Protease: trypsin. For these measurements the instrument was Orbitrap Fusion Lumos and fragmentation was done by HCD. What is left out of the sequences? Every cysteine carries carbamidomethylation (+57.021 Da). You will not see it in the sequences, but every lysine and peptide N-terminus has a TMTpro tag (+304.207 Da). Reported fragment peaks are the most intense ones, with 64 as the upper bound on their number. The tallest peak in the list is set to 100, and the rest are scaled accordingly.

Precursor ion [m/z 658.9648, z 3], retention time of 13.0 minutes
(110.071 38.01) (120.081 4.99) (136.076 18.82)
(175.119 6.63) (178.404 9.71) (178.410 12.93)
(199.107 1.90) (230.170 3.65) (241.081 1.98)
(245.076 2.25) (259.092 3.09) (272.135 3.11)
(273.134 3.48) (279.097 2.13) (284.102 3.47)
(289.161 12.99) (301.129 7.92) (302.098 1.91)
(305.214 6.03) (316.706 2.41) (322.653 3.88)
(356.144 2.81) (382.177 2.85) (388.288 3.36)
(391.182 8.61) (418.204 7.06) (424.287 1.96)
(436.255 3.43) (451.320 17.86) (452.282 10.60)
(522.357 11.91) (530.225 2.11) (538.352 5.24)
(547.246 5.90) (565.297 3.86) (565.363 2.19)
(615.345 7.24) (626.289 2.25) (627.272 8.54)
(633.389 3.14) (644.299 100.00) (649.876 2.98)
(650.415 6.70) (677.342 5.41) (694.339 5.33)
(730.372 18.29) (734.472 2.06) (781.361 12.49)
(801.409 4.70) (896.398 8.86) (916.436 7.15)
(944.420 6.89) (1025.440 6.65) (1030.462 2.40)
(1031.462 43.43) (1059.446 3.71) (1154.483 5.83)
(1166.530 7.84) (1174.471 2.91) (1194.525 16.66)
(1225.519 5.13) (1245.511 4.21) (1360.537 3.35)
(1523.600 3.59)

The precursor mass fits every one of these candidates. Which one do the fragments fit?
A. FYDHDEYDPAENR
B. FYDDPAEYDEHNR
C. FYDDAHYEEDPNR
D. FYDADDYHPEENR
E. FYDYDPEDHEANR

Answer: D
Ion matches (b and y): 9 for A, 8 for B, 11 for C, 22 for D and 9 for E.

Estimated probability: 99%
Peaks accounted for: 175.119 [y1] | 289.161 [y2] | 418.204 [y3] | 547.246 [y4] | 644.299 [y5] | 322.653 [y5^2+] | 781.361 [y6] | 391.182 [y6^2+] | 944.420 [y7] | 1059.446 [y8] | 530.225 [y8^2+] | 1174.471 [y9] | 1245.511 [y10] | 1360.537 [y11] | 1523.600 [y12] | 452.282 [b1] | 615.345 [b2] | 730.372 [b3] | 801.409 [b4] | 916.436 [b5] | 1031.462 [b6] | 1194.525 [b7] | 272.135 [y2-NH3] | 626.289 [y5-H2O] | 627.272 [y5-NH3] | 382.177 [y6-H2O^2+] | 424.287 [a1] | 1166.530 [a7] | 241.081 [EE-H2O internal] | 259.092 [EE internal] | 273.134 [YH-CO internal] | 279.097 [YD internal] | 301.129 [YH internal] | 302.098 [DAD internal] | 356.144 [PEE internal] | 110.071 [immonium H] | 120.081 [immonium F] | 136.076 [immonium Y] | 305.214 [whole tag]